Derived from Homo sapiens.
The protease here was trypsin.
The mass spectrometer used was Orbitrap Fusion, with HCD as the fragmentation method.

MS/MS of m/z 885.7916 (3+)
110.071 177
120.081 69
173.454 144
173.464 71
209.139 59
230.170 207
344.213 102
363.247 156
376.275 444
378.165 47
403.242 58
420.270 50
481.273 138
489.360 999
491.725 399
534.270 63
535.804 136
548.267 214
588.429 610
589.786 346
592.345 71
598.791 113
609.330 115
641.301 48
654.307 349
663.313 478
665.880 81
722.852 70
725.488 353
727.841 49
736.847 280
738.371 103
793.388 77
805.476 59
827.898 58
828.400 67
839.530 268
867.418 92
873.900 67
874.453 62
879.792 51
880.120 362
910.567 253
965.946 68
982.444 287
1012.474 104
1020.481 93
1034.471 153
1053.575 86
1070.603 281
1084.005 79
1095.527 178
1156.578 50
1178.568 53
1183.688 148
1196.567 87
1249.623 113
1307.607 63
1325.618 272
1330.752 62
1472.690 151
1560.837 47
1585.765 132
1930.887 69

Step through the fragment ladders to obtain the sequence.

A neutral mass of 2654.353 Da follows from the precursor at m/z 885.7916 with charge 3+.

In the y series, reading runs from the C-terminus and begins at water plus a proton (19.018):
y1 376.275: +357.257 = K(+229.16)
y2 489.360: +113.085 = L/I
y3 588.429: +99.069 = V
y4 725.488: +137.059 = H
y5 839.530: +114.042 = N
y6 910.567: +71.037 = A
y7 1070.603: +160.036 = C(+57.02)
y8 1183.688: +113.085 = L/I
y9 1330.752: +147.064 = F
y11 1560.837: +230.085 = a gap consistent with E + T
Intact peptide (MH+) less the final y ion: 1094.52 = residues not identified by this step

Stepping through the b ions from the N-terminus, beginning from a proton (1.007):
b1 344.213: +343.206 = N with the terminal +229.16
b2 481.273: +137.060 = H
b3 609.330: +128.057 = Q
b4 738.371: +129.041 = E
b5 867.418: +129.047 = E
b6 982.444: +115.026 = D
b7 1095.527: +113.083 = L/I
b8 1196.567: +101.040 = T
b9 1325.618: +129.051 = E
b10 1472.690: +147.072 = F
b11 1585.765: +113.075 = L/I
b 1930.887: +345.122 = residues not identified by this step

[TMT6plex]-NHQEEDLTEFLC[Carbamidomethyl]ANHVLK[TMT6plex] matches; calculated mass 2654.353 Da. Telling L from I takes more than these masses.

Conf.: 99%
Ions assigned:
- y_2, 489.360
- y_3, 588.429
- b_9(2+), 663.313
- y_1, 376.275
- b_6(2+), 491.725
- prec-NH3(3+), 880.120
- y_4, 725.488
- b_9-H2O(2+), 654.307
- b_8-H2O(2+), 589.786
- b_6, 982.444
- y_7, 1070.603
- b_10(2+), 736.847
- b_9, 1325.618
- y_5, 839.530
- y_6, 910.567
- b_7(2+), 548.267
- cleaved tag, 230.170
- b_7, 1095.527
- imm H, 110.071
- y_4(2+), 363.247
- b_15(2+), 1034.471
- b_10, 1472.690
- y_8, 1183.688
- b_2, 481.273
- y_7(2+), 535.804
- b_11, 1585.765
- b_3, 609.330
- b_8(2+), 598.791
- b_4, 738.371
- b_1, 344.213
- b_5, 867.418
- b_8, 1196.567
- y_7-NH3, 1053.575
- y_9(2+), 665.880
- b_16(2+), 1084.005
- b_11(2+), 793.388
- y_8(2+), 592.345
- b_14, 1930.887
- imm F, 120.081
- b_14(2+), 965.946
- b_9-H2O, 1307.607
- y_9, 1330.752
- b_8-H2O, 1178.568
- prec-H2O(3+), 879.792
- y_17(2+), 1156.578
- y_5(2+), 420.270
- b_10-H2O(2+), 727.841
- y_11, 1560.837
- int. TEF, 378.165